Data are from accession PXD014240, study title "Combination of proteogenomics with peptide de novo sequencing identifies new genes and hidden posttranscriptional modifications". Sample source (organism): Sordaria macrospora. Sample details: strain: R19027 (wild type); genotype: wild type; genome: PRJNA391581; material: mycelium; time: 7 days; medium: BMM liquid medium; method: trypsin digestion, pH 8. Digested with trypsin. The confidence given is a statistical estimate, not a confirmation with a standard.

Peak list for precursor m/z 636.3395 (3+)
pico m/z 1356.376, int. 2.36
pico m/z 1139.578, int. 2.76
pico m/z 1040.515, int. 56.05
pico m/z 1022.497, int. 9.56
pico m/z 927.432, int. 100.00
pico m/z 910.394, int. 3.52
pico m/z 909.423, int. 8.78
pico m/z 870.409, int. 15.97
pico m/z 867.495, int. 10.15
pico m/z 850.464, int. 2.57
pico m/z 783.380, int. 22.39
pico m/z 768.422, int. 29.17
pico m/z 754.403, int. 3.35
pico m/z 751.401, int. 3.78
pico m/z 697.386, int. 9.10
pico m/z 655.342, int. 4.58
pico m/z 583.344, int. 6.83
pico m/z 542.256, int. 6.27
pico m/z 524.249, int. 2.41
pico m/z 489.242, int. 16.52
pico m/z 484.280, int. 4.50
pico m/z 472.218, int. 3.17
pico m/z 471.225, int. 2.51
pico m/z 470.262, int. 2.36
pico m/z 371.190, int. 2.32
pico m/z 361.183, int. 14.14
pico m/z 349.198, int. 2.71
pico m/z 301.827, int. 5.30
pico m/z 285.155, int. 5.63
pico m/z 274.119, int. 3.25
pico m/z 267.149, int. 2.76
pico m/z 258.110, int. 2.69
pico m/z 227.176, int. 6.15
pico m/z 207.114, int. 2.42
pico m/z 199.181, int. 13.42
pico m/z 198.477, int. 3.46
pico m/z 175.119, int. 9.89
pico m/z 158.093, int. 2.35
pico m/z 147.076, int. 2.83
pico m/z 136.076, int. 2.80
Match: ILEQVNAVLGSFFQGER, very high
Modifications: none | Theoretical neutral mass: 1905.9949 Da | Explained intensity: 88% | Cleavages seen: 12 of 16 | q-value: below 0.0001 | Protein: Ribosome assembly protein 1 (SMACR_00094, A0A8S8ZSA5) | Location: 179-195 | Taxon: Sordaria macrospora | Neutral mass: 1905.997 Da
Ion assignments:
175.119,y1+
361.183,y3+
489.242,y4+
783.380,y6+
870.409,y7+
927.432,y8+
1040.515,y9+
1139.578,y10+
227.176,b2+
484.280,b4+
583.344,b5+
697.386,b6+
768.422,b7+
867.495,b8+
158.093,y1-NH3+
472.218,y4-NH3+
909.423,y8-H2O+
1022.497,y9-H2O+
751.401,b7-NH3+
850.464,b8-NH3+
199.181,a2+
258.110,int EQ
285.155,int VNA
371.190,int LEQ
470.262,int LEQV